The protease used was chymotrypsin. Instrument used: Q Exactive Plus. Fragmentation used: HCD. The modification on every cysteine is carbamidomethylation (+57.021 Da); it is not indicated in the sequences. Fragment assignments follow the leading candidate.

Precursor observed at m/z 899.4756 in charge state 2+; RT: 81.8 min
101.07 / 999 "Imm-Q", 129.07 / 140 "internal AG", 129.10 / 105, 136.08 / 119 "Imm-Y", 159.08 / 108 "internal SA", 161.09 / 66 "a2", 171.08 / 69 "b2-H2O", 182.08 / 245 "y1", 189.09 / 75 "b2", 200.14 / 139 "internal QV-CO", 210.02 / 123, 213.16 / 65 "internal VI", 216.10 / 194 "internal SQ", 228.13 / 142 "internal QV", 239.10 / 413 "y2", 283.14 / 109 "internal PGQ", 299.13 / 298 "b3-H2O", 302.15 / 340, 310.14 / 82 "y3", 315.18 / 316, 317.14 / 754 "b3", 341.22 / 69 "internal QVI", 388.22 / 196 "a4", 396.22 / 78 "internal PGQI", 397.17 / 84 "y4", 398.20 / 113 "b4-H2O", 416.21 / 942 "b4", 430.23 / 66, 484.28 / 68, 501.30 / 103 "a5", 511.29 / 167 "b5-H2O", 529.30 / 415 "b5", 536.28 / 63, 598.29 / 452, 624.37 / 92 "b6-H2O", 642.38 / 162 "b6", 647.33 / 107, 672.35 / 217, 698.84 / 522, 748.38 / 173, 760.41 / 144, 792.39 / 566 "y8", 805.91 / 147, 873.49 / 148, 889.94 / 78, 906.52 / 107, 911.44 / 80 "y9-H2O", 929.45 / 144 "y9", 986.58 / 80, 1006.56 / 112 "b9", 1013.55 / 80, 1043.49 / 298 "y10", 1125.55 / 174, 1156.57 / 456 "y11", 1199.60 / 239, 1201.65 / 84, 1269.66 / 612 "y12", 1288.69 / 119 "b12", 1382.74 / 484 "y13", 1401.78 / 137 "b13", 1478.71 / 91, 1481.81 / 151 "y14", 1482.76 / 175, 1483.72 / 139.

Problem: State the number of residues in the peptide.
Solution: 17 residues.

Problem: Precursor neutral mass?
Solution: (m/z − 1.00728) × 2 = 1796.937 Da.

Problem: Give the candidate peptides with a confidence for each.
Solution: {"TSQVIILNHPGQISAGY": "confident, 99%"}

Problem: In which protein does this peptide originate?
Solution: Elongation factor 1-alpha 2 (EEF1A2, Q05639), residues 341 to 357.

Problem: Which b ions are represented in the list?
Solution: b2, b3, b4, b5, b6, b9, b12 and b13.

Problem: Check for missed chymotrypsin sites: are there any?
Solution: Missed after L7; count 1.